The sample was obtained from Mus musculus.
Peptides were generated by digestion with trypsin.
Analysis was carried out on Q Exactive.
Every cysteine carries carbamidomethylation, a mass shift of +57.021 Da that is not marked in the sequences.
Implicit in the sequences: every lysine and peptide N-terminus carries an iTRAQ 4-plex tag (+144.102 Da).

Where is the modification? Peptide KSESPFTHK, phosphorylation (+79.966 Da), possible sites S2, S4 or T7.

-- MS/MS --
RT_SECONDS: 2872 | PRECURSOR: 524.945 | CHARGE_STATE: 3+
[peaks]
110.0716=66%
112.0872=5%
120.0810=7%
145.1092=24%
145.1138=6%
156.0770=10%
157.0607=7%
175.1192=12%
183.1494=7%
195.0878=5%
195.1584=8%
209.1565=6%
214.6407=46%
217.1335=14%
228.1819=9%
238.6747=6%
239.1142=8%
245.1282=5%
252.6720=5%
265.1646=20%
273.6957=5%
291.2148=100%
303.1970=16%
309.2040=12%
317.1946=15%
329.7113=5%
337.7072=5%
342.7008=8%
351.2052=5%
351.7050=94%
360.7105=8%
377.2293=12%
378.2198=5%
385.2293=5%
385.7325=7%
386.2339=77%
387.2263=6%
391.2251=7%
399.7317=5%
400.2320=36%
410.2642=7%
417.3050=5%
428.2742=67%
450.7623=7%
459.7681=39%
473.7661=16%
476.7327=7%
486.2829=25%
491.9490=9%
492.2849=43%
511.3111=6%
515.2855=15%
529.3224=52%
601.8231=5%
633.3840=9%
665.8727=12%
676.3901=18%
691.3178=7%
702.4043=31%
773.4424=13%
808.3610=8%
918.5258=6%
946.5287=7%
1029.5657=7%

b2^2 at 252.6720, b3^2 at 317.1946 and b3 at 633.3840 will fit S4 but will not fit S2. Supporting ion data: y3^2 at 265.1646, y3 at 529.3224 and y4 at 676.3901. Fit: S4, not T7. With the modification at S4, the peptide reads KSES(ph)PFTHK.

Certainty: near certain
Matched peaks:
imm. H 110.0716
imm. F 120.0810
cleaved tag 145.1092
b1^2 209.1565
y2^2 214.6407
int. PF-CO 217.1335
int. TH 239.1142
int. PF 245.1282
b2^2 252.6720
y3^2 265.1646
y1 291.2148
b3^2 317.1946
b4-H3PO4^2 351.7050
y5-H2O^2 378.2198
y5^2 387.2263
b5-H3PO4^2 400.2320
y2-H2O 410.2642
b1 417.3050
y2 428.2742
b6-H3PO4^2 473.7661
precursor-H3PO4^3 492.2849
y3-H2O 511.3111
y3 529.3224
b3 633.3840
y4 676.3901
b4-H3PO4 702.4043
y5 773.4424
b6-H3PO4 946.5287